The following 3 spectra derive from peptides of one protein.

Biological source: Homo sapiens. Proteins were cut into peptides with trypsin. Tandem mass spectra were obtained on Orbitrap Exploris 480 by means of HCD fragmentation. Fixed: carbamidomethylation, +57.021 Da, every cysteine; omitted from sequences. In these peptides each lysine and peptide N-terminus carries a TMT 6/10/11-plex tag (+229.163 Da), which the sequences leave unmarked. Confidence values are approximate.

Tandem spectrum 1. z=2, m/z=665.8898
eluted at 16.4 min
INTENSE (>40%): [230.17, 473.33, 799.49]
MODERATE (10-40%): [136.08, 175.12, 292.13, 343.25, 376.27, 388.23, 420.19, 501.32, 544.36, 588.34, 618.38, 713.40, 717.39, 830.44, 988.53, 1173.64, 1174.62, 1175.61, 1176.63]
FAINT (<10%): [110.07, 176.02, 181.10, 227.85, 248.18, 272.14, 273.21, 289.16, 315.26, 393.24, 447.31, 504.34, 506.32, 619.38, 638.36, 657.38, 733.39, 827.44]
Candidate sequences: {"LTGPN[Deamidated]NQK": 0.99}
Peak identities: 376.27: y1+, 504.34: y2+, 618.38: y3+, 733.39: y4+, 988.53: y7+, 343.25: b1+, 501.32: b3+, 713.40: b5+, 827.44: b6+, 315.26: a1+, 473.33: a3+, 657.38: parent-NH3++, 230.17: whole tag

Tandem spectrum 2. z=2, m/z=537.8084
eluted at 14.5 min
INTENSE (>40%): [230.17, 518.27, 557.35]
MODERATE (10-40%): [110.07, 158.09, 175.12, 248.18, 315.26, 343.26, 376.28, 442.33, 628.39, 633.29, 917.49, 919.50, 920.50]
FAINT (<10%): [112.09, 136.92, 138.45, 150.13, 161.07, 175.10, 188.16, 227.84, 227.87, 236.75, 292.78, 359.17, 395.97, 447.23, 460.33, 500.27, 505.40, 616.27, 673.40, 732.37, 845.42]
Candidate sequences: {"LVN[Deamidated]AAGSGR": 0.99}
Peak identities: 175.12: y1+, 447.23: y5+, 518.27: y6+, 633.29: y7+, 732.37: y8+, 343.26: b1+, 442.33: b2+, 557.35: b3+, 628.39: b4+, 158.09: y1-NH3+, 359.17: y4-NH3+, 616.27: y7-NH3+, 315.26: a1+, 112.09: immonium R-NH3, 230.17: whole tag

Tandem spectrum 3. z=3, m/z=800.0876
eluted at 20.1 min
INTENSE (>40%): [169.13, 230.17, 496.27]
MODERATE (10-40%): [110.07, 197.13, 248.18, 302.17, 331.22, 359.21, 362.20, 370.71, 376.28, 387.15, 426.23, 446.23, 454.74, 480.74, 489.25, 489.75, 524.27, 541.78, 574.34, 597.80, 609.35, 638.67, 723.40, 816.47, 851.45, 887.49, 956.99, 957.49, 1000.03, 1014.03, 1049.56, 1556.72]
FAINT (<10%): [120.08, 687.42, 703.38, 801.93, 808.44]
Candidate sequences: {"EHLNQGSSQETDKLAPVS": 0.90}
Peak identities: 302.17: y3+, 359.21: b1+, 496.27: b2+, 609.35: b3+, 723.40: b4+, 362.20: b4++, 851.45: b5+, 426.23: b5++, 454.74: b6++, 541.78: b8++, 956.99: b13++, 446.23: b6-NH3++, 489.25: b7-H2O++, 489.75: b7-NH3++, 331.22: a1+, 169.13: internal-PV-CO, 197.13: internal-PV, 574.34: internal-TDK, 687.42: internal-TDKL, 703.38: internal-ETDK, 110.07: immonium H, 230.17: whole tag, 957.49: b13++ isotope

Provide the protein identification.
Secretogranin-2 (SCG2, P13521).

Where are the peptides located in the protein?
LTGPNNQK (208-215), LVNAAGSGR (317-325), EHLNQGSSQETDKLAPVS (549-566).

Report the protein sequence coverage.
Coverage: 35 of 617 residues, 6%.